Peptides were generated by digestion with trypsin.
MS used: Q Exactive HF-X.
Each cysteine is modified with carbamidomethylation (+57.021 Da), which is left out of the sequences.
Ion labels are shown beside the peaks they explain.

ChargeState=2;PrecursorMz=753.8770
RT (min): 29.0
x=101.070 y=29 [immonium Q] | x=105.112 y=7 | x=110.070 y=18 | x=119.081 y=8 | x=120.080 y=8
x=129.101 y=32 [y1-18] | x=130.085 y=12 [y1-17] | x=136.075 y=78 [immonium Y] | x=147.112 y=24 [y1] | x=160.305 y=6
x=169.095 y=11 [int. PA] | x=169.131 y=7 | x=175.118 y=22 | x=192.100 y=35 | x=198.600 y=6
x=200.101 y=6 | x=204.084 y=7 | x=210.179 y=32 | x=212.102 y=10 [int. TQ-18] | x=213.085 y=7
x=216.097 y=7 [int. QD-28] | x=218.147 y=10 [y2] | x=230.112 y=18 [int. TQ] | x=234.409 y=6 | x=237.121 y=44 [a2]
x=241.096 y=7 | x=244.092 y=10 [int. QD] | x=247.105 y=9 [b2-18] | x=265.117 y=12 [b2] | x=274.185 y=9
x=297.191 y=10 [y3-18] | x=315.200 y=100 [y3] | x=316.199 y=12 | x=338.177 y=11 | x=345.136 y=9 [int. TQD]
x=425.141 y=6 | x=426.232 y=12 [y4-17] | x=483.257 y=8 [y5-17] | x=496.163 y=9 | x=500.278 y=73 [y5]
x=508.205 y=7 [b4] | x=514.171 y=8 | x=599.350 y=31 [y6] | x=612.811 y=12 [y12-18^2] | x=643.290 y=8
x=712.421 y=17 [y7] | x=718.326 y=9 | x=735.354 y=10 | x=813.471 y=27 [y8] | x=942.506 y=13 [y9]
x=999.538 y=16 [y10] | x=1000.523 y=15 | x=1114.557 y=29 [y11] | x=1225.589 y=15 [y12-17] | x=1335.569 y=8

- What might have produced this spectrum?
  YTQDGETLVGQPAK, probability 0.99

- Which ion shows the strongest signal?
  The ion observed at m/z 315.200 is y3. It represents the last 3 residues (PAK), charge 1+.